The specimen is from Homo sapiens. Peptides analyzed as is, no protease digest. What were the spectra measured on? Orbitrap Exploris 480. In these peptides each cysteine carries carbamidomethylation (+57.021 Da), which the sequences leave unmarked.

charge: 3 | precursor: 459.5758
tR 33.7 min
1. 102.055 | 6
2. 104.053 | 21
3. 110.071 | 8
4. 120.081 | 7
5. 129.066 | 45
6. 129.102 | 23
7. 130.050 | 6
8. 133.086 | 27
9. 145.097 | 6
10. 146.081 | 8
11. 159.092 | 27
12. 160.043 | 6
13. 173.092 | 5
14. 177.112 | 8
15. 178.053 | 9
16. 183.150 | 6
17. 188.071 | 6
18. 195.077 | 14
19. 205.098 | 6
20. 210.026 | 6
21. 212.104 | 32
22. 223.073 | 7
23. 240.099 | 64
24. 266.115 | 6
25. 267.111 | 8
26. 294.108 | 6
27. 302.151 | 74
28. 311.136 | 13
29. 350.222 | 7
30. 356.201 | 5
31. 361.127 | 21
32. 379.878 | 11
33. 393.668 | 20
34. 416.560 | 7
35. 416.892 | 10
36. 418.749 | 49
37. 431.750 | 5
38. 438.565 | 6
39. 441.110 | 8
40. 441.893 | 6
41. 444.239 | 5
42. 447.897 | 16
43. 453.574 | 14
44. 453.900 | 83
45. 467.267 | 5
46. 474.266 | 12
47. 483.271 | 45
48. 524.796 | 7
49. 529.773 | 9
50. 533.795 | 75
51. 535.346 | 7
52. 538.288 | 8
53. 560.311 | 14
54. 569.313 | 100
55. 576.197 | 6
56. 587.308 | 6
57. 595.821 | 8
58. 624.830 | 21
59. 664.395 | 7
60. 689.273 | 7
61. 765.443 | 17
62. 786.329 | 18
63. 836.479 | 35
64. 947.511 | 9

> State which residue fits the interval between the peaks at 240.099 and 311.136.
Observed 71.037, residue mass 71.037, matched to alanine (A).

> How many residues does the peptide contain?
A total of 11 residues.

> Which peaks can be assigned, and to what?
205.10 = y(1); 302.15 = y(2); 350.22 = y(5)^2; 418.75 = y(6)^2; 483.27 = y(7)^2; 533.80 = y(8)^2; 356.20 = y(8)^3; 569.31 = y(9)^2; 379.88 = y(9)^3; 240.10 = b(2); 311.14 = b(3); 538.29 = b(9)^2; 474.27 = y(7)-18^2; 560.31 = y(9)-18^2; 624.83 = y(10)-17^2; 223.07 = b(2)-17; 294.11 = b(3)-17; 529.77 = b(9)-17^2; 212.10 = a(2); 453.57 = precursor-18^3; 453.90 = precursor-17^3; 145.10 = int AT-28; 173.09 = int AT; 267.11 = int EH; 535.35 = int HRLK; 102.06 = Imm-E; 110.07 = Imm-H; 159.09 = Imm-W

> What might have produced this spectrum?
[Gln->pyro-Glu]-QQATEHRLKPW, confident